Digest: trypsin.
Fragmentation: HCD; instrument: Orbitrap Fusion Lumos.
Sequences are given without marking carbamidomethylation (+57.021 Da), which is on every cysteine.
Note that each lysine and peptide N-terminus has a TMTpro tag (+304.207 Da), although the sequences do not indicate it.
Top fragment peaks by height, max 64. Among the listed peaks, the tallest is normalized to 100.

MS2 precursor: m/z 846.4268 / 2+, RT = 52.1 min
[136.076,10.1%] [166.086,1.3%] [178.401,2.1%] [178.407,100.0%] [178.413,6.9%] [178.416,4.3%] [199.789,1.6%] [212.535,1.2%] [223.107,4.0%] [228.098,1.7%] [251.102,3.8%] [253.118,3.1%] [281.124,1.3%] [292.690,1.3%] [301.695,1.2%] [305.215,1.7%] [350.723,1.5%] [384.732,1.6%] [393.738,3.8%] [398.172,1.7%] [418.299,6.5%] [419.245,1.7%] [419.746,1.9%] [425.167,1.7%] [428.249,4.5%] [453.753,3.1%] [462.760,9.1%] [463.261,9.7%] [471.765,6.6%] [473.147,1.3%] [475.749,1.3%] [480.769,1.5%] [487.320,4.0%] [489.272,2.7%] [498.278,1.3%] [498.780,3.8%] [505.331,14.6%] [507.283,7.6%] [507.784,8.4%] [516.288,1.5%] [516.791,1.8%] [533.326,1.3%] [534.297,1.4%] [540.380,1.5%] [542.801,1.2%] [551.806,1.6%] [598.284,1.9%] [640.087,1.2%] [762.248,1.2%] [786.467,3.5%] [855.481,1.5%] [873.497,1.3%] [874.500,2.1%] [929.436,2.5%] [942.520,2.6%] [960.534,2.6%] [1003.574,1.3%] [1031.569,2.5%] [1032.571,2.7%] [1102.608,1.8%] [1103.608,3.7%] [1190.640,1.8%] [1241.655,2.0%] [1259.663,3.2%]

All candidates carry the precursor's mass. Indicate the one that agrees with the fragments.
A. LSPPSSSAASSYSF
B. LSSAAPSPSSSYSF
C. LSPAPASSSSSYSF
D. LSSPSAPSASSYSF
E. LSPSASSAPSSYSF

Option A. Match counts for b and y ions: 9 for A, 5 for B, 5 for C, 6 for D and 5 for E.

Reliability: near certain, 99%
Assigned peaks:
166.086	y1 +F
253.118	y2 +S
418.299	b1 +L
505.331	b2 +S
786.467	b5 +PPS
873.497	b6 +S
960.534	b7 +S
1031.569	b8 +A
1102.608	b9 +A
398.172	y3-18
487.320	b2-18
942.520	b7-18
1003.574	a8
136.076	Imm-Y
305.215	intact tag
1032.571	b8 13C